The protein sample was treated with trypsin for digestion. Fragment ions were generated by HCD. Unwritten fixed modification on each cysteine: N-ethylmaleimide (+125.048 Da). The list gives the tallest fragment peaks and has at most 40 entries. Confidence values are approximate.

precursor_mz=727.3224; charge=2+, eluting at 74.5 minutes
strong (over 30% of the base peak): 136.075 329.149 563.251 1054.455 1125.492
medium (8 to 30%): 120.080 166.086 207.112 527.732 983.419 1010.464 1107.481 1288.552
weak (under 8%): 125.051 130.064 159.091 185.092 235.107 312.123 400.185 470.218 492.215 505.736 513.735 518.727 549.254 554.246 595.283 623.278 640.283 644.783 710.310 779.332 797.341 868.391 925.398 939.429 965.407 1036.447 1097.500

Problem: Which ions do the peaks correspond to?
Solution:
b11: 1125.492
imm Y: 136.075
y2: 329.149
b10: 1054.455
b11++: 563.251
b10++: 527.732
y1: 166.086
b12: 1288.552
internal AY-CO: 207.112
b9: 983.419
b11-H2O: 1107.481
imm F: 120.080
internal AY: 235.107
b12++: 644.783
b9-H2O: 965.407
b11-H2O++: 554.246
b10-H2O: 1036.447
b8: 797.341
b7: 710.310
b10-H2O++: 518.727
b6: 623.278
b9++: 492.215
b8-H2O: 779.332
a11: 1097.500
imm W: 159.091
a2: 185.092
a6: 595.283
y3: 400.185

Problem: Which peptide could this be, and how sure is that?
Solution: DPSSVHSSWAAYF 99%

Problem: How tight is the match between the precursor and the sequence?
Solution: We calculate m/z 727.3228, so the error is -0.5 ppm.

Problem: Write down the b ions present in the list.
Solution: b6, b7, b8, b9, b10, b11 and b12.